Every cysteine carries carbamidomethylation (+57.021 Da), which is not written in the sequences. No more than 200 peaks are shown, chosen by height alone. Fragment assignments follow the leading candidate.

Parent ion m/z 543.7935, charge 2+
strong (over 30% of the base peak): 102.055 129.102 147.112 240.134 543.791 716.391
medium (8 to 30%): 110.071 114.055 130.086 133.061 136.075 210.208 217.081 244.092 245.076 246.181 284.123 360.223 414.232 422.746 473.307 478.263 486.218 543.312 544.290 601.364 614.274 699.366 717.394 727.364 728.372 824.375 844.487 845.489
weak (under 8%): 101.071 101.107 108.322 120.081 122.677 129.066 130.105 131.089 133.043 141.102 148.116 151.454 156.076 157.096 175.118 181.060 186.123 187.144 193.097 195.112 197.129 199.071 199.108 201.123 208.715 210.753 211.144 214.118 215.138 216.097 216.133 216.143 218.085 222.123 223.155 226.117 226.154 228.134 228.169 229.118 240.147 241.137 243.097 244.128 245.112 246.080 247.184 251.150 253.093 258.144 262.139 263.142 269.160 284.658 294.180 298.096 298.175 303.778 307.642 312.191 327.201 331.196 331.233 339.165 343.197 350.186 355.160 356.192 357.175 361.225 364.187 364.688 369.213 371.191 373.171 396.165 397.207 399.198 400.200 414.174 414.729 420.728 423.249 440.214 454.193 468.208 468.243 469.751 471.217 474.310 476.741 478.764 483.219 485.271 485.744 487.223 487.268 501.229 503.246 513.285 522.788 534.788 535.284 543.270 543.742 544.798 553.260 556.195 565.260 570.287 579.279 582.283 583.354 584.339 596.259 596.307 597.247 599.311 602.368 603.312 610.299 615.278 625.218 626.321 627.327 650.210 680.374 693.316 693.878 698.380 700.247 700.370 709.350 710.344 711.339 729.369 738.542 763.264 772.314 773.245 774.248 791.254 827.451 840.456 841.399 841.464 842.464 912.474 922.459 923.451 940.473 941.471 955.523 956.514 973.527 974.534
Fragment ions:
| m/z | ion |
|---|---|
| 147.11 | y1 |
| 246.18 | y2 |
| 360.22 | y3 |
| 473.31 | y4 |
| 601.36 | y5 |
| 716.39 | y6 |
| 844.49 | y7 |
| 422.75 | y7++ |
| 973.53 | y8 |
| 487.27 | y8++ |
| 114.06 | b1 |
| 243.10 | b2 |
| 371.19 | b3 |
| 486.22 | b4 |
| 614.27 | b5 |
| 307.64 | b5++ |
| 727.36 | b6 |
| 364.19 | b6++ |
| 841.40 | b7 |
| 940.47 | b8 |
| 129.10 | y1-H2O |
| 130.09 | y1-NH3 |
| 228.17 | y2-H2O |
| 584.34 | y5-NH3 |
| 698.38 | y6-H2O |
| 699.37 | y6-NH3 |
| 350.19 | y6-NH3++ |
| 414.23 | y7-NH3++ |
| 955.52 | y8-H2O |
| 478.26 | y8-H2O++ |
| 468.21 | b4-H2O |
| 596.26 | b5-H2O |
| 597.25 | b5-NH3 |
| 709.35 | b6-H2O |
| 824.38 | b7-NH3 |
| 922.46 | b8-H2O |
| 923.45 | b8-NH3 |
| 343.20 | a3 |
| 912.47 | a8 |
| 534.79 | prec-H2O++ |
| 543.79 | prec++ |
| 186.12 | int(NV-CO) |
| 214.12 | int(NV) |
| 216.10 | int(DQ-CO) |
| 216.13 | int(KD-CO) |
| 228.13 | int(IN) |
| 240.13 | int(EK-H2O) |
| 244.09 | int(DQ) |
| 244.13 | int(KD) |
| 258.14 | int(EK) |
| 327.20 | int(INV) |
| 355.16 | int(EKD-H2O) |
| 356.19 | int(QIN) |
| 357.18 | int(DQI) |
| 373.17 | int(EKD) |
| 471.22 | int(DQIN) |
| 485.27 | int(KDQI) |
| 501.23 | int(EKDQ) |
| 101.07 | imm. Q |
| 101.11 | imm. K |
| 102.06 | imm. E |
| 130.11 | y1-H2O isotope |
| 131.09 | y1-NH3 isotope |
| 148.12 | y1 isotope |
| 241.14 | int(EK-H2O) isotope |
| 247.18 | y2 isotope |
| 361.23 | y3 isotope |
| 423.25 | y7++ isotope |
| 474.31 | y4 isotope |
| 478.76 | y8-H2O++ isotope |
| 487.22 | b4 isotope |
| 544.29 | prec++ isotope |
| 602.37 | y5 isotope |
| 615.28 | b5 isotope |
| 700.37 | y6-NH3 isotope |
| 717.39 | y6 isotope |
| 845.49 | y7 isotope |
| 941.47 | b8 isotope |
| 974.53 | y8 isotope |
Candidate: (ac)-AEKDQINVK
Reliability: high
Monoisotopic mass: 1085.5717 Da
Share of listed intensity explained: 66%
Protein: FK506-binding protein 5-like (LOC116290839, A0A6P8HFQ2)
Stretches of unproven order: none

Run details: The sample was sourced from Actinia fragacea. Experimental condition: extract: SDT buffer protein extract, trypsin digest. Protein cleavage by trypsin. Tandem mass spectra were obtained on Q Exactive HF by means of HCD fragmentation.